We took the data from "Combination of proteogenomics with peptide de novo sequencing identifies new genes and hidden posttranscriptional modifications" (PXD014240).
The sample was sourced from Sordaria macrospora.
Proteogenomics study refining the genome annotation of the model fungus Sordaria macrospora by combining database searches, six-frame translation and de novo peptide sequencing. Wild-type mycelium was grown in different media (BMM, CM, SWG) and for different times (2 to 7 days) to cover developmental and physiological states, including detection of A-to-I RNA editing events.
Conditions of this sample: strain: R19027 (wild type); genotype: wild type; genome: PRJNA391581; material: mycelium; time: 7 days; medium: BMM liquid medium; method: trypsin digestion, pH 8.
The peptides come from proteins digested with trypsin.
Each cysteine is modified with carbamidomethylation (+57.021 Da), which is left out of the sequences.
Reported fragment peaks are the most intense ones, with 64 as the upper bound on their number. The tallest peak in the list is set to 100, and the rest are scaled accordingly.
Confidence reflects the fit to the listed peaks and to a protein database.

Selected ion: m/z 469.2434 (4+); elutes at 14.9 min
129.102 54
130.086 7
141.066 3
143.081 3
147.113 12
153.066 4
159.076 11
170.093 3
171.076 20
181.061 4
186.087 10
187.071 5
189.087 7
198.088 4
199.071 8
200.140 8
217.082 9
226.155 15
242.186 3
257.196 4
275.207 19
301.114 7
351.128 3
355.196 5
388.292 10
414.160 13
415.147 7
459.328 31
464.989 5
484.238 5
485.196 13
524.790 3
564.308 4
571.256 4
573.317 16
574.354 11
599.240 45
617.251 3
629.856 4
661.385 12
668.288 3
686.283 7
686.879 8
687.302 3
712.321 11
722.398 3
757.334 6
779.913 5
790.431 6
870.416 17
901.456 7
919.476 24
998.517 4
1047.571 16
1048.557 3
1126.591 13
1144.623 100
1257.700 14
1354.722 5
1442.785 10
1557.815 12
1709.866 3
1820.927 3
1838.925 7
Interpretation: QSTDANLPKEESDAIKK
Estimated probability: 99%
Formula: C78H132N22O31
Theoretical neutral mass: 1872.9429 Da
Error: +0.9 ppm
Share of listed intensity explained: 80%
Bond coverage: 13 of 16
Observed mass: 1872.944 Da
Residues the ladder does not order: Q1-T3, A5-N6
Ion assignments: 147.113 = y1+, 275.207 = y2+, 388.292 = y3+, 459.328 = y4+, 574.354 = y5+, 661.385 = y6+, 790.431 = y7+, 919.476 = y8+, 1047.571 = y9+, 1144.623 = y10+, 1257.700 = y11+, 1442.785 = y13+, 1557.815 = y14+, 617.251 = b6+, 129.102 = y1-H2O+, 130.086 = y1-NH3+, 257.196 = y2-H2O+, 901.456 = y8-H2O+, 564.308 = y10-NH3++, 1354.722 = y12-NH3+, 198.088 = b2-H2O+, 199.071 = b2-NH3+, 414.160 = b4-H2O+, 415.147 = b4-NH3+, 485.196 = b5-H2O+, 599.240 = b6-H2O+, 712.321 = b7-H2O+, 464.989 = precursor-NH3++++, 159.076 = internal DA-CO, 171.076 = internal ST-H2O, 186.087 = internal AN, 187.071 = internal DA, 189.087 = internal ST, 217.082 = internal TD, 226.155 = internal PK, 242.186 = internal IK, 301.114 = internal DAN, 355.196 = internal PKE, 484.238 = internal PKEE